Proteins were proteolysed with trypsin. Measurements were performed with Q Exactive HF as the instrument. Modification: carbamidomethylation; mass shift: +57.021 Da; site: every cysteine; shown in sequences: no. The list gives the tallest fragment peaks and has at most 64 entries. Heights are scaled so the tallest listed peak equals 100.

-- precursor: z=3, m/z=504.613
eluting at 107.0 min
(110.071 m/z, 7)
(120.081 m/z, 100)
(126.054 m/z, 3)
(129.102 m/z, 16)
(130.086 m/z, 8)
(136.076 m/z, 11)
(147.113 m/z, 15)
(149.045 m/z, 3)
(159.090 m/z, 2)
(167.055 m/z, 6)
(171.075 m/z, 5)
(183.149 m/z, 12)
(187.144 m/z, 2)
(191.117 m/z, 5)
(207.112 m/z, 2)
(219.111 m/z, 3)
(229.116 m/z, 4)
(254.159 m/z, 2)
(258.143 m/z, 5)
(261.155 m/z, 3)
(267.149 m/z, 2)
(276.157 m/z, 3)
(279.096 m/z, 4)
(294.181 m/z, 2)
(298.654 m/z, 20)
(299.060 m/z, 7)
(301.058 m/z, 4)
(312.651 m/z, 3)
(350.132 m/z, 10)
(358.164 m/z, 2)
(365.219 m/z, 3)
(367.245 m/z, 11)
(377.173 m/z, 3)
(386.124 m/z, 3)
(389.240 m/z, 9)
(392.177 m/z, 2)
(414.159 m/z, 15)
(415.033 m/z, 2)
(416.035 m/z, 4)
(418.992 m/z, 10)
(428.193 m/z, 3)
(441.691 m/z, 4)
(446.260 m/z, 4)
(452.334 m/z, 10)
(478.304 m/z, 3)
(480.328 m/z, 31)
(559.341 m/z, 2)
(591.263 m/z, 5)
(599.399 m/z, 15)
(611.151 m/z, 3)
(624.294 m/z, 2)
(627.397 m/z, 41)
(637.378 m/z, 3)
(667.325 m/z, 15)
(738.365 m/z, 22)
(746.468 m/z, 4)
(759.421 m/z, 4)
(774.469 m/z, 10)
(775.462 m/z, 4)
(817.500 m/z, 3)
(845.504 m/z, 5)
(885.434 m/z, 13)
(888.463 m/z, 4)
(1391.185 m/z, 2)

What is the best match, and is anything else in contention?
RPILFFAYDLEK
Match probability: 99%

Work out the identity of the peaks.
  147.11 y1
  276.16 y2
  389.24 y3
  667.33 y5
  738.37 y6
  885.43 y7
  254.16 b2
  367.25 b3
  480.33 b4
  627.40 b5
  774.47 b6
  845.50 b7
  129.10 y1-H2O
  130.09 y1-NH3
  258.14 y2-H2O
  452.33 a4
  599.40 a5
  746.47 a6
  191.12 internal-FA-CO
  219.11 internal-FA
  229.12 internal-DL
  279.10 internal-YD
  350.13 internal-AYD
  120.08 imm. F
  136.08 imm. Y

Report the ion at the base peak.
m/z 120.081 = imm. F; the immonium ion of phenylalanine.